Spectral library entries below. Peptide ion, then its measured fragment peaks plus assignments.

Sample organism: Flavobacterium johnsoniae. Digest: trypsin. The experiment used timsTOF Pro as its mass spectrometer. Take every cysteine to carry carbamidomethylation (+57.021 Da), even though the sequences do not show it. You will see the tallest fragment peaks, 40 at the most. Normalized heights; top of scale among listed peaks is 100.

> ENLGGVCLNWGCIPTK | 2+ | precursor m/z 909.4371
<peaks>
244.093   8 <b2>
309.127   7
345.211   49 <y3>
357.173   13 <b3>
384.163   10
396.187   14 <b4-H2O>
453.201   14 <b5-H2O>
454.183   10
458.298   12 <y4>
501.264   54
524.281   13
542.285   17
552.278   13 <b6-H2O>
570.286   20 <b6>
587.321   7
614.227   7
675.351   29 <y6>
713.294   14 <b7-NH3>
730.322   20 <b7>
778.311   7
788.385   10
825.381   12 <b8-H2O>
861.429   16 <y7>
900.920   10 <precursor-NH3++>
901.419   13 <precursor-NH3++ M+1>
904.375   9
911.945   24
915.458   10
943.425   9
975.450   12
976.487   25
1013.395   8
1044.564   35
1045.500   13
1088.555   12 <y9>
1126.509   13 <b10-NH3>
1248.582   45 <y10>
1322.627   10
1574.780   11 <y14>
1816.873   100
</peaks>
Match confidence: firm